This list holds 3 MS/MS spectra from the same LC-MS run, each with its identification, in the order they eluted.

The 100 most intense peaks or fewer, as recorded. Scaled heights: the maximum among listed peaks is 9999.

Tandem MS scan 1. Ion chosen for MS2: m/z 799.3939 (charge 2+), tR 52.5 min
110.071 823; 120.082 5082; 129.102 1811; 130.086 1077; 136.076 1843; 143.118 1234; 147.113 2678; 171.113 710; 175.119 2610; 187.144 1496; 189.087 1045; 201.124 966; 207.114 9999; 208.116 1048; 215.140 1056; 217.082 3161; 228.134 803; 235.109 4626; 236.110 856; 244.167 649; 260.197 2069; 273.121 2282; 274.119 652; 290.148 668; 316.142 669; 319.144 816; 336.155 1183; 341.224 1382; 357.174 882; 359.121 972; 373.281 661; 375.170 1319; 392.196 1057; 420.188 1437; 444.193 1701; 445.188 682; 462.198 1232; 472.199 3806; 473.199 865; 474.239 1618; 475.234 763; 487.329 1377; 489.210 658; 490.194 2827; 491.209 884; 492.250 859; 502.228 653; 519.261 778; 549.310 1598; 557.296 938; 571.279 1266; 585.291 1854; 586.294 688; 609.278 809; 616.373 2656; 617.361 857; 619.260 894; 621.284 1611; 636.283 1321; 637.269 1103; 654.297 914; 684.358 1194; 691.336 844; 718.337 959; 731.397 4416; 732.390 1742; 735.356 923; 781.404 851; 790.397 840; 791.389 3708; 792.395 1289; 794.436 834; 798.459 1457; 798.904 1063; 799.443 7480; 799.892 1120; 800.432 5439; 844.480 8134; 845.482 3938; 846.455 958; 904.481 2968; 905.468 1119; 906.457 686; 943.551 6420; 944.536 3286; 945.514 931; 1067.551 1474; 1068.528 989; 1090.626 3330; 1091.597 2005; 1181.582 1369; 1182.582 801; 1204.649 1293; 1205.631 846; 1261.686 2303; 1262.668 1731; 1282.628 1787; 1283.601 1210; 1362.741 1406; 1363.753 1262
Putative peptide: SQ[Deamidated]VTNYLGIEWMR - probable, 90%
Molecular formula: C71H108N18O22S
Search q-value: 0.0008
Assignments:
* 136.076 = imm. Y
* 175.119 = y1
* 189.087 = a2
* 217.082 = b2
* 621.284 = y4
* 791.389 = y6
* 792.395 = y6 iso1
* 904.481 = y7
* 1181.582 = y9
* 1182.582 = y9 iso1
* 1282.628 = y10

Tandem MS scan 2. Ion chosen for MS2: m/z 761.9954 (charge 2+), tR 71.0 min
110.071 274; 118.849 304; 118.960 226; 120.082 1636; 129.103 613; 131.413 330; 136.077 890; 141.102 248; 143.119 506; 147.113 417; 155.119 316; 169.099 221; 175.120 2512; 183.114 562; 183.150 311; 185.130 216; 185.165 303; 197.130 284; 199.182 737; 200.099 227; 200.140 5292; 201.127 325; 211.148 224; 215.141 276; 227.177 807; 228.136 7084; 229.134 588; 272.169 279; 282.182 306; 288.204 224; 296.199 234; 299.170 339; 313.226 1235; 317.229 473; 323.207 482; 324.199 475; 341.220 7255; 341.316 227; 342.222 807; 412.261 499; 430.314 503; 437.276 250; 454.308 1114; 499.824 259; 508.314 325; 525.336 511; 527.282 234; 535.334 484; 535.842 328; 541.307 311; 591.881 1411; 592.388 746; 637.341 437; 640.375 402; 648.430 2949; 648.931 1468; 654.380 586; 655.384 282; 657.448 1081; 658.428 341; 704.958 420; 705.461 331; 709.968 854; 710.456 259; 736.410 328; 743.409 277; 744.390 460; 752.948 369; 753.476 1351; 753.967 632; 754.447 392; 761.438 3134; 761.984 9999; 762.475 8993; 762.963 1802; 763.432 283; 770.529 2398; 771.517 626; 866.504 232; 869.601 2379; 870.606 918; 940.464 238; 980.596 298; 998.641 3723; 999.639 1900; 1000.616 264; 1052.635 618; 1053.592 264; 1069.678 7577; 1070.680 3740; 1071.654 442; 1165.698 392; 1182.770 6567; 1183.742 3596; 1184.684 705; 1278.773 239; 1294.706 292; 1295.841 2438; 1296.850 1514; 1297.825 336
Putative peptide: NLLLAEVINIIK[Methyl]R - probable, 90%
Molecular formula: C70H127N19O18
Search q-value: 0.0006
Assignments:
* 175.120 = y1
* 185.130 = internal LA
* 199.182 = internal LL-28
* 200.140 = a2
* 227.177 = internal LL
* 228.136 = b2
* 313.226 = a3
* 317.229 = y2
* 323.207 = b3-18
* 324.199 = b3-17
* 341.220 = b3
* 342.222 = b3 iso1
* 430.314 = y3
* 437.276 = b4-17
* 454.308 = b4
* 499.824 = y8^2
* 508.314 = b5-17
* 525.336 = b5
* 535.334 = y9^2
* 591.881 = y10^2
* 592.388 = y10^2 iso1
* 648.430 = y11^2
* 648.931 = y11^2 iso1
* 654.380 = b6
* 655.384 = b6 iso1
* 657.448 = y5
* 704.958 = y12^2
* 705.461 = y12^2 iso1
* 736.410 = b7-17
* 753.476 = p-17^2
* 770.529 = y6
* 869.601 = y7
* 870.606 = y7 iso1
* 980.596 = b9
* 998.641 = y8
* 999.639 = y8 iso1
* 1052.635 = y9-17
* 1069.678 = y9
* 1070.680 = y9 iso1
* 1182.770 = y10
* 1295.841 = y11
* 1296.850 = y11 iso1

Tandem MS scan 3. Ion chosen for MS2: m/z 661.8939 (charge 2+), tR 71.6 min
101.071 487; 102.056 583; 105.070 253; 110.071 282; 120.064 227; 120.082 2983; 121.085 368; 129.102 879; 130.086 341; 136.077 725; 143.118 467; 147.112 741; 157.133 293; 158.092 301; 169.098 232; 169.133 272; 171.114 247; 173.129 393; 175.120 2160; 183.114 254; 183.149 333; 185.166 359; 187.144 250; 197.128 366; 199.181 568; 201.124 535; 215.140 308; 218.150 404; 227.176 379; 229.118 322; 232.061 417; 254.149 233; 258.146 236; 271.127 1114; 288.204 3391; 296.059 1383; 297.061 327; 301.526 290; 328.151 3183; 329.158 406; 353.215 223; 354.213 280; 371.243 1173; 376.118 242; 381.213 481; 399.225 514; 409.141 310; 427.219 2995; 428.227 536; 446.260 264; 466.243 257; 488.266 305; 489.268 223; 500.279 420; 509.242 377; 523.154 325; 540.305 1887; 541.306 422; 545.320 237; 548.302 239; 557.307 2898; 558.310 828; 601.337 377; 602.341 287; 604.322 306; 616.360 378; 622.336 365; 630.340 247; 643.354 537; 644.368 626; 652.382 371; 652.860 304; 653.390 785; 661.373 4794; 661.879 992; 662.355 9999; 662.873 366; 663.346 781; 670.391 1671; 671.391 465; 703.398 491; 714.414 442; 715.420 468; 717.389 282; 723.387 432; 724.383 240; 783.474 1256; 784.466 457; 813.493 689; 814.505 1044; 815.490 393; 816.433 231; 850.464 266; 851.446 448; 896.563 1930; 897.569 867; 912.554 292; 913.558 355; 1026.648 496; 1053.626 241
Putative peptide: [Formyl]-IEGVLLLGEPVR - probable, 90%
Molecular formula: C60H103N15O18
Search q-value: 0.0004
Assignments:
* 102.056 = imm. E
* 158.092 = y1-17
* 175.120 = y1
* 271.127 = b2
* 328.151 = b3
* 329.158 = b3 iso1
* 354.213 = y3-17
* 371.243 = y3
* 399.225 = a4
* 427.219 = b4
* 428.227 = b4 iso1
* 500.279 = y4
* 540.305 = b5
* 541.306 = b5 iso1
* 557.307 = y5
* 558.310 = y5 iso1
* 652.382 = y6-18
* 653.390 = b6
* 670.391 = y6
* 671.391 = y6 iso1
* 783.474 = y7
* 896.563 = y8
* 897.569 = y8 iso1

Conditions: The sample originates from Homo sapiens. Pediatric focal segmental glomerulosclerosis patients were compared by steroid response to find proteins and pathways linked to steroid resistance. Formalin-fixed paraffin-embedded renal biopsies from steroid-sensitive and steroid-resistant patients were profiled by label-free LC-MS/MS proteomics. Recorded for this sample: material: kidney biopsy, formalin-fixed paraffin-embedded; clinical group: focal segmental glomerulosclerosis (children). Protease: trypsin. These are HCD spectra acquired on Q Exactive HF.